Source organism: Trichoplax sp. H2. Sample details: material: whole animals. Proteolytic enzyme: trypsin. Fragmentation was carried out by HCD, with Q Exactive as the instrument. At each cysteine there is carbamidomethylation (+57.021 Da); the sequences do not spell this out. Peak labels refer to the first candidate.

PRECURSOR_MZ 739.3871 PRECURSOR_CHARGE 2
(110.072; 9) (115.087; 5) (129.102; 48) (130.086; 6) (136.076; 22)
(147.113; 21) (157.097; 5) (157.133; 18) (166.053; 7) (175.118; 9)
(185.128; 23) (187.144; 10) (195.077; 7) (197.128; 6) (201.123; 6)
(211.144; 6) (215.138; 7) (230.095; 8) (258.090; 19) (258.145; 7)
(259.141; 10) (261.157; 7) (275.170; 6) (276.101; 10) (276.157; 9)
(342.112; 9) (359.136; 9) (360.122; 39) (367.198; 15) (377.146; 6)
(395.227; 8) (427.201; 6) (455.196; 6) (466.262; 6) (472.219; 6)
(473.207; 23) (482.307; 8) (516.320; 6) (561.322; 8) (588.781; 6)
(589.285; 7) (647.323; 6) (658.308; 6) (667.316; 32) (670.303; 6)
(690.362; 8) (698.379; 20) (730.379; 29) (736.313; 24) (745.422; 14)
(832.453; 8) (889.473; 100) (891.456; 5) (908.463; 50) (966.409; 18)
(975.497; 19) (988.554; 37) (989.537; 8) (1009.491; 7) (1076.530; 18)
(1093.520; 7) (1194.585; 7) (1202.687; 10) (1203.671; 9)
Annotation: 175.118 (y1 +R), 745.422 (y7), 832.453 (y8 +S), 889.473 (y9 +G), 988.554 (y10 +V), 1202.687 (y12 +TL), 276.101 (b2 +QM[Oxidation]), 377.146 (b3 +T), 259.141 (y2-NH3), 258.090 (b2-H2O), 359.136 (b3-H2O), 360.122 (b3-NH3), 472.219 (b4-H2O), 473.207 (b4-NH3), 730.379 (precursor-H2O^2)
Proposed peptide: QM[Oxidation]TLVGSPVVSSTR
Chance of being right: 99%
Modifications: oxidation on M2 | Elemental formula: C61H108N18O22S | Monoisotopic mass: 1476.7606 Da | Mass error: -0.7 ppm | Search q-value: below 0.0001 | From protein: Aminopeptidase (TRIADDRAFT_20166, B3RHX4)